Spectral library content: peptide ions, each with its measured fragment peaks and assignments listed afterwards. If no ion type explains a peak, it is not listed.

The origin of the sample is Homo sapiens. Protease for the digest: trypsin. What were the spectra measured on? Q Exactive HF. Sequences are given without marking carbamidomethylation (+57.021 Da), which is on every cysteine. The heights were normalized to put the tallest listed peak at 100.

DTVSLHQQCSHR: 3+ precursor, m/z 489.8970
1. mass_to_charge: 815.357 | rel_int: 100 | label: y6
2. mass_to_charge: 189.087 | rel_int: 82 | label: a2
3. mass_to_charge: 175.119 | rel_int: 50 | label: y1
4. mass_to_charge: 687.297 | rel_int: 49 | label: y5
5. mass_to_charge: 217.082 | rel_int: 37 | label: b2
6. mass_to_charge: 199.071 | rel_int: 27 | label: b2-H2O
7. mass_to_charge: 559.237 | rel_int: 23 | label: y4
8. mass_to_charge: 952.408 | rel_int: 22 | label: y7
9. mass_to_charge: 576.767 | rel_int: 20 | label: y9++
10. mass_to_charge: 476.709 | rel_int: 20 | label: y7++
11. mass_to_charge: 338.182 | rel_int: 20 | label: internal-SLH
12. mass_to_charge: 320.171 | rel_int: 16 | label: internal-SLH-H2O
13. mass_to_charge: 798.329 | rel_int: 16 | label: y6-NH3
14. mass_to_charge: 266.124 | rel_int: 15 | label: internal-HQ
15. mass_to_charge: 298.139 | rel_int: 15 | label: b3-H2O
16. mass_to_charge: 399.207 | rel_int: 9 | label: y3
17. mass_to_charge: 251.151 | rel_int: 9 | label: internal-LH
18. mass_to_charge: 626.296 | rel_int: 7 | label: y10++
19. mass_to_charge: 312.178 | rel_int: 6 | label: y2
20. mass_to_charge: 797.339 | rel_int: 6 | label: y6-H2O
21. mass_to_charge: 670.266 | rel_int: 5 | label: y5-NH3
22. mass_to_charge: 466.235 | rel_int: 4 | label: internal-SLHQ
Confidence: 99%

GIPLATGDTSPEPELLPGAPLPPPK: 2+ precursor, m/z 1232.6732
1. mass_to_charge: 438.271 | rel_int: 100 | label: y4
2. mass_to_charge: 873.519 | rel_int: 76 | label: y9
3. mass_to_charge: 1551.881 | rel_int: 45 | label: y15
4. mass_to_charge: 1325.787 | rel_int: 30 | label: y13
5. mass_to_charge: 341.219 | rel_int: 28 | label: y3
6. mass_to_charge: 648.408 | rel_int: 24 | label: y6
7. mass_to_charge: 555.277 | rel_int: 20 | label: internal-PLATGD
8. mass_to_charge: 282.181 | rel_int: 18 | label: internal-PLA
9. mass_to_charge: 211.144 | rel_int: 17 | label: internal-IP
10. mass_to_charge: 183.149 | rel_int: 14 | label: internal-IP-CO
11. mass_to_charge: 986.604 | rel_int: 14 | label: y10
12. mass_to_charge: 1638.906 | rel_int: 13 | label: y16
13. mass_to_charge: 244.166 | rel_int: 12 | label: y2
14. mass_to_charge: 679.368 | rel_int: 11 | label: internal-PEPELL
15. mass_to_charge: 339.202 | rel_int: 10 | label: internal-LPGA
16. mass_to_charge: 268.165 | rel_int: 9 | label: b3
17. mass_to_charge: 436.256 | rel_int: 8 | label: internal-PGAPL
18. mass_to_charge: 383.230 | rel_int: 8 | label: internal-PLAT
19. mass_to_charge: 2013.048 | rel_int: 7 | label: y20
20. mass_to_charge: 1739.952 | rel_int: 7 | label: y17
21. mass_to_charge: 1912.009 | rel_int: 7 | label: y19
22. mass_to_charge: 424.292 | rel_int: 6 | label: a5
23. mass_to_charge: 452.291 | rel_int: 6 | label: b5
24. mass_to_charge: 913.459 | rel_int: 6 | label: b10
25. mass_to_charge: 1099.696 | rel_int: 6 | label: y11
26. mass_to_charge: 895.446 | rel_int: 5 | label: b10-H2O
27. mass_to_charge: 226.119 | rel_int: 5 | label: internal-PGA
28. mass_to_charge: 885.466 | rel_int: 5 | label: a10
29. mass_to_charge: 440.250 | rel_int: 5 | label: internal-PLATG
30. mass_to_charge: 227.102 | rel_int: 4 | label: internal-PE
31. mass_to_charge: 1591.803 | rel_int: 4 | label: b16
32. mass_to_charge: 420.259 | rel_int: 4 | label: y4-H2O
33. mass_to_charge: 195.112 | rel_int: 4 | label: internal-PP
34. mass_to_charge: 1139.555 | rel_int: 4 | label: b12
35. mass_to_charge: 566.278 | rel_int: 3 | label: internal-PEPEL
Confidence: 98%